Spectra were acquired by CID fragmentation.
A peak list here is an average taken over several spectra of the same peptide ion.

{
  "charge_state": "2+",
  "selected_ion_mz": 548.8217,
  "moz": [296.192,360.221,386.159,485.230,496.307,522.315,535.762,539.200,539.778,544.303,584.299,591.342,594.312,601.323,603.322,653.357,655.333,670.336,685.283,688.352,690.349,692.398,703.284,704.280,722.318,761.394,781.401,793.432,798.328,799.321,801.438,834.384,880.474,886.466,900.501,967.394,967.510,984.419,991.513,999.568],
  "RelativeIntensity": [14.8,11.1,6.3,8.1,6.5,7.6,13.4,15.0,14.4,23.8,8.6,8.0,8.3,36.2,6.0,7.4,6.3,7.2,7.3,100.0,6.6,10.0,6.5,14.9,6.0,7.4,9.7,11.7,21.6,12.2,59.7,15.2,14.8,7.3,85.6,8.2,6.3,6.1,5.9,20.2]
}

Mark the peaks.
360.221 -> y4; 544.303 -> y6; 601.323 -> y7; 688.352 -> y8; 801.438 -> y9; 900.501 -> y10; 999.568 -> y11; 296.192 -> b3; 496.307 -> b5; 584.299 -> y7-NH3; 670.336 -> y8-H2O

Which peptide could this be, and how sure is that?
1. PVVISGPSGVGK, 99%